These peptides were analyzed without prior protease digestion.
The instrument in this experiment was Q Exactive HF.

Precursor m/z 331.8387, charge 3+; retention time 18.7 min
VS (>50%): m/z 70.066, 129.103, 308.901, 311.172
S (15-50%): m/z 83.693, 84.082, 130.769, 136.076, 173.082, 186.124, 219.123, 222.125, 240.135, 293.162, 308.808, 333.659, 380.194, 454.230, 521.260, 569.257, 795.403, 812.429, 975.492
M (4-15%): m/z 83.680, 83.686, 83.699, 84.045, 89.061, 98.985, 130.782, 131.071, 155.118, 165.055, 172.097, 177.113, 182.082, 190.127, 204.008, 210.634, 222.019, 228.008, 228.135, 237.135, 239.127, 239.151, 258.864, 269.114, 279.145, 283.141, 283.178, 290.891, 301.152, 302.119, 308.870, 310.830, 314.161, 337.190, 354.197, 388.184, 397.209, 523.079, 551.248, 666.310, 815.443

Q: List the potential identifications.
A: QKAPDGKSY
Match confidence: near certain

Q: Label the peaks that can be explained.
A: {"y1": 182.08, "y2": 269.11, "y3": 397.21, "y4": 454.23, "y5": 569.26, "y6": 666.31, "y6++": 333.66, "b8": 812.43, "y5-H2O": 551.25, "b2-H2O": 239.15, "b2-NH3": 240.14, "b3-NH3": 311.17, "b7-H2O++": 354.20, "b8-NH3": 795.40, "int DGK": 301.15, "int DGKS": 388.18, "immonium P": 70.07, "immonium Q-NH3": 84.05, "immonium K-NH3": 84.08, "immonium Y": 136.08}

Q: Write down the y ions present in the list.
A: y1, y2, y3, y4, y5 and y6.

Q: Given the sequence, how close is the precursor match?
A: Since the calculated m/z is 331.8382, the error works out to +1.6 ppm.